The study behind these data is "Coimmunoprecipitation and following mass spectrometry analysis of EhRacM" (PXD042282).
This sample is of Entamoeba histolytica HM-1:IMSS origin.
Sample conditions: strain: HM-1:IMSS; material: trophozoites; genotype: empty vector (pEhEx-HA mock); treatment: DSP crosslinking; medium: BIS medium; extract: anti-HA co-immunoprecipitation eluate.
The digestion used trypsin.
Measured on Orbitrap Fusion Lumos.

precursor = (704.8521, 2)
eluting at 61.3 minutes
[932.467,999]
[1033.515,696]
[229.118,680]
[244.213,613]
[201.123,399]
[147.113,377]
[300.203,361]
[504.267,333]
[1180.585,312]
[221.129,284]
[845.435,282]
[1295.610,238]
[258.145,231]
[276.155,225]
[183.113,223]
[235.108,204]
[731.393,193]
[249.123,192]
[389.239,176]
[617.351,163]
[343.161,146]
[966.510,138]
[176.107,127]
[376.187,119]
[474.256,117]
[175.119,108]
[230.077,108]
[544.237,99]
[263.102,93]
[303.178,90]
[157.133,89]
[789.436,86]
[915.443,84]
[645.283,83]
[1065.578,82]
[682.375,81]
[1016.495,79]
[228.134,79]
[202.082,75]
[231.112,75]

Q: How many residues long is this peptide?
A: Its length is 12 residues.

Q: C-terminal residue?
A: Lysine (K).

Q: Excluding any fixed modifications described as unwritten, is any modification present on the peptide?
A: No, there is none to report.

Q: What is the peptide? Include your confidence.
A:
- LDFTSNNLDIEK	99%

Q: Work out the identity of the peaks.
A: y1 (147.113), a2 (201.123), SN internal (202.082), FT-CO internal (221.129), NL internal (228.134), b2 (229.118), FT-H2O internal (231.112), DF-CO internal (235.108), FT internal (249.123), y2-H2O (258.145), DF internal (263.102), y2 (276.155), NLD internal (343.161), b3 (376.187), y3 (389.239), y4 (504.267), y5 (617.351), y6 (731.393), y7 (845.435), y8-NH3 (915.443), y8 (932.467), y9-NH3 (1016.495), y9 (1033.515), y10 (1180.585), y11 (1295.610)

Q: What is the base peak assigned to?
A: Ion y8 is the peak at m/z 932.467: the last 8 residues (SNNLDIEK), charge 1+.

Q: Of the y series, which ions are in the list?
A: y1, y2, y3, y4, y5, y6, y7, y8, y9, y10 and y11.